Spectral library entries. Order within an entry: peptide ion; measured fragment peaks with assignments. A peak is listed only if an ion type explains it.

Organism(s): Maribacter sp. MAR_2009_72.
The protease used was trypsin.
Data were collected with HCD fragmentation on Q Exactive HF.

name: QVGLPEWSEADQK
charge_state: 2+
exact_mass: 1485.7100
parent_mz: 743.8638
msms:
  129.102: 0.32  # y1-H2O
  147.113: 0.11  # y1
  159.092: 0.09  # immonium W
  200.139: 0.31  # a2
  210.124: 0.10  # b2-H2O
  227.103: 0.15  # int. PE
  228.134: 0.22  # b2
  257.162: 0.07  # a3
  258.144: 0.12  # y2-NH3
  267.145: 0.11  # b3-H2O
  275.172: 0.14  # y2
  285.156: 0.35  # b3
  370.246: 0.09  # a4
  380.232: 0.14  # b4-H2O
  398.240: 0.10  # b4
  545.245: 0.18  # y9 2+
  677.310: 0.14  # y6
  734.855: 0.16  # precursor-H2O 2+
  863.386: 0.15  # y7
  992.433: 0.07  # y8
  1089.484: 1.00  # y9
  1194.548: 0.07  # b11-H2O
  1259.593: 0.23  # y11
Reliability: very high

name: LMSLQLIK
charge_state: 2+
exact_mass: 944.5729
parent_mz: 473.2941
msms:
  84.045: 0.03  # immonium Q-NH3
  84.081: 0.09  # immonium K-NH3
  86.097: 1.00  # immonium L/I
  101.071: 0.11  # immonium Q
  104.053: 0.11  # immonium M
  129.102: 0.15  # y1-H2O
  130.086: 0.07  # y1-NH3
  147.113: 0.15  # y1
  173.129: 0.04  # int. SL-CO
  201.123: 0.04  # int. SL
  217.137: 0.62  # a2
  219.079: 0.03  # int. MS
  242.151: 0.06  # int. LQ
  245.132: 0.11  # b2
  260.197: 0.08  # y2
  329.182: 0.21  # int. SLQ
  332.164: 0.02  # b3
  355.234: 0.04  # int. LQL
  373.279: 0.08  # y3
  442.267: 0.19  # int. SLQL
  483.328: 0.02  # y4-H2O
  501.341: 0.05  # y4
  573.308: 0.03  # b5
  614.425: 0.04  # y5
  701.455: 0.37  # y6
  814.485: 0.03  # y7-H2O
  832.495: 0.10  # y7
Reliability: very high

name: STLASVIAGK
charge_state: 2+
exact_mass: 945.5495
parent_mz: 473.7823
msms:
  72.081: 0.37  # immonium V
  74.061: 0.06  # immonium T
  84.081: 0.24  # immonium K-NH3
  86.097: 1.00  # immonium L/I
  129.102: 0.34  # y1-H2O
  130.086: 0.06  # y1-NH3
  147.113: 0.11  # y1
  157.133: 0.05  # int. LA-CO
  161.092: 0.11  # a2
  171.076: 0.05  # b2-H2O
  185.128: 0.04  # int. LA
  189.087: 0.11  # b2
  204.134: 0.05  # y2
  275.171: 0.08  # y3
  284.161: 0.09  # b3-H2O
  388.254: 0.05  # y4
  574.354: 0.11  # y6
  645.391: 0.14  # y7
  758.470: 0.08  # y8
Reliability: very high